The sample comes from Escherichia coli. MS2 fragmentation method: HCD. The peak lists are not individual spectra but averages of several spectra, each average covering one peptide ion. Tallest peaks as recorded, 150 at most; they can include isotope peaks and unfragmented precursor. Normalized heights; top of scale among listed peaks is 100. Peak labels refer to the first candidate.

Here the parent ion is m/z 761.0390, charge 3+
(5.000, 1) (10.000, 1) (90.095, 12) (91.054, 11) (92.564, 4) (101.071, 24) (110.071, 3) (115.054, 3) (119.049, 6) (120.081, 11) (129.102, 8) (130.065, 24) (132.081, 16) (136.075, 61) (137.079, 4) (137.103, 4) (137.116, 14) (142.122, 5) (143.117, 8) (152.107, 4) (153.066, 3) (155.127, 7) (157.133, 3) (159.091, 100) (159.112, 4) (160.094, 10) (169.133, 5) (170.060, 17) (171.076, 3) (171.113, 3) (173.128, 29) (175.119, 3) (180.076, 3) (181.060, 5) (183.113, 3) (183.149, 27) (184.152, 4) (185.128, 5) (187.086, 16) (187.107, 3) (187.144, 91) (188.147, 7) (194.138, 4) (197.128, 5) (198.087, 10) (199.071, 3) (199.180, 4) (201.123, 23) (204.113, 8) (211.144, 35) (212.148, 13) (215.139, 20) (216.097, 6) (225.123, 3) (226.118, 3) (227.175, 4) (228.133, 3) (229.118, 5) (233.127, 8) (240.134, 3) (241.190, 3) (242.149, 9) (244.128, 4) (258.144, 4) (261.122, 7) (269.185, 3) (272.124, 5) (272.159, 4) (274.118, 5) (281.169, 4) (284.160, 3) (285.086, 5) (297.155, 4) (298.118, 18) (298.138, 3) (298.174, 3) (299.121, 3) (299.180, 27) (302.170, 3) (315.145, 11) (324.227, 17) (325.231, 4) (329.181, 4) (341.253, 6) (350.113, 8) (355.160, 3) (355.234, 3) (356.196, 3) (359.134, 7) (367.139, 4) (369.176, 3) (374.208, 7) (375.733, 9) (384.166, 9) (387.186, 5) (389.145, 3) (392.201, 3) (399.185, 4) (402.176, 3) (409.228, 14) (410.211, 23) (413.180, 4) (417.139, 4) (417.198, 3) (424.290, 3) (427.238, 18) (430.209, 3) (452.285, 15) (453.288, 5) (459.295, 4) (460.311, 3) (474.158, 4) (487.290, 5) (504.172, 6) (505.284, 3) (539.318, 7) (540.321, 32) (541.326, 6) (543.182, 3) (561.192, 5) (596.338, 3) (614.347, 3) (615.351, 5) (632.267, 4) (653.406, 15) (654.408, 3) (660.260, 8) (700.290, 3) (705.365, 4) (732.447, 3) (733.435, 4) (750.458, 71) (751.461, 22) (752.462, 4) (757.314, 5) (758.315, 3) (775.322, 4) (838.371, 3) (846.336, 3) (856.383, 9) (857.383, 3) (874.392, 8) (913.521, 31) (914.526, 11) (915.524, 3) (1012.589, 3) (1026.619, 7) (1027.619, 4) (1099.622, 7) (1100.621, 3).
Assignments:
  101.07 Imm-Q
  136.08 Imm-Y
  137.08 Imm-Y 13C
  159.09 Imm-W
  160.09 Imm-W 13C
  187.11 y2-H2O
  187.14 a2
  188.15 a2 13C
  197.13 b2-H2O
  215.14 b2
  272.12 internal DGV
  284.16 b3-H2O
  302.17 b3
  324.23 internal PLL
  325.23 internal PLL 13C
  359.13 internal WDG
  374.21 internal YPL
  384.17 internal WQS-H2O
  387.19 internal LQ[+0.9840]SG
  389.15 internal SDW
  399.19 b4-H2O
  402.18 internal WQS
  417.14 internal DWD
  417.20 b4
  474.16 internal DWDG
  487.29 internal YPLL
  504.17 internal SDWD
  700.29 b6-H2O
  757.31 b7-H2O
  758.32 b7-H2O 13C
  775.32 b7
  856.38 b8-H2O
  857.38 b8-H2O 13C
  874.39 b8
Possible identities:
1) TLSDWDGVWQSVYPLLQ[+0.9840]SGK[+0.9840] (30%)
2) TLSDWDGVWQ[+0.9840]SVYPLLQSGK[+0.9840] (25%)